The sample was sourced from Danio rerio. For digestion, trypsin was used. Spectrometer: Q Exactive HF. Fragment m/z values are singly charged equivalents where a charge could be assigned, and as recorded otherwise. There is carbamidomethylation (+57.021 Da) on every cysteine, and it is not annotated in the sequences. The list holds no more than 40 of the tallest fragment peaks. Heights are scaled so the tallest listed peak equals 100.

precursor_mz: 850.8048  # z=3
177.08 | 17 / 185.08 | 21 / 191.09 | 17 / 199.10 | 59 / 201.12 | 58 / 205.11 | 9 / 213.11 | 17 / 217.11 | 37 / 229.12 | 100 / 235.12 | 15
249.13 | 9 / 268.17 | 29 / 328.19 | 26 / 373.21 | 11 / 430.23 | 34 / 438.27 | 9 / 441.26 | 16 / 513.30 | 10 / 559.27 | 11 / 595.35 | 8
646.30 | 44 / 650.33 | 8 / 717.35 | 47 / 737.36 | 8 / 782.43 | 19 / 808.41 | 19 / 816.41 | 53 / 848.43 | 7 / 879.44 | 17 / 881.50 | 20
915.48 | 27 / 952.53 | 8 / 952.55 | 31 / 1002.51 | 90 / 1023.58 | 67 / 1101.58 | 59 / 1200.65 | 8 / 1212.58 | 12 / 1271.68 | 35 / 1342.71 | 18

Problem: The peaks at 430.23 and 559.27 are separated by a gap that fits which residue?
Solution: The residue mass of glutamate (E) is 129.04, which matches the gap of 129.04.

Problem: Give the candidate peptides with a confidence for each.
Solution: DIVPAVVAATTAVAAVVSVVASEGPEK, 0.99

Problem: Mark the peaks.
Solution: 229.12 [b2]; 1002.51 [y10]; 1101.58 [y11]; 201.12 [a2]; 816.41 [y8]; 717.35 [y7]; 646.30 [y6]; 1271.68 [y13]; 430.23 [y4]; 268.17 [VPA internal]; 915.48 [y9]; 328.19 [b3]; 1342.71 [y14]; 559.27 [y5]; 373.21 [y3]; 438.27 [PAVVA internal]; 595.35 [b6]; 1200.65 [y12]

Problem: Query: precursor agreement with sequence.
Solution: The expected m/z is 850.8057, making the error -1.0 ppm.

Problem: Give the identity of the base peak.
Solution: The ion observed at m/z 229.12 is b2. It represents the first 2 residues (DI), charge 1+.

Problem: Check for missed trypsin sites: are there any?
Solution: It has none.